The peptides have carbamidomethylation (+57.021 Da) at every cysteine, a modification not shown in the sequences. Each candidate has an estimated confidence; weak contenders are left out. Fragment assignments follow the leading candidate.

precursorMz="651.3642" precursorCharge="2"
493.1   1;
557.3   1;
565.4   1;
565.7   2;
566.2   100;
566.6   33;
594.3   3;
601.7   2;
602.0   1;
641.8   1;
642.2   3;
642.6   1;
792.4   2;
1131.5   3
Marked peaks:
566.2 → y12++
601.7 → y13++
642.2 → p-H2O++
1131.5 → y12
Match: VAPGNAFVAVAGTK [60%]
Measured neutral mass: 1300.714 Da

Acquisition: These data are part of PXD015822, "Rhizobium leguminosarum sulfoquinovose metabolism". The biological material was derived from Rhizobium cf. leguminosarum. Whole-cell lysates in SDS buffer, acetone precipitation, urea/thiourea resuspension, TCEP reduction, chloroacetamide alkylation, overnight trypsin digestion, C18 StageTip cleanup; label-free DDA on LTQ Orbitrap Elite. Experimental condition: material: whole cell lysate; treatment: sulfoquinovose. Protease used: trypsin. Recorded with CID fragmentation (instrument: LTQ Orbitrap Elite). Fragment m/z values are accurate only to about 0.5.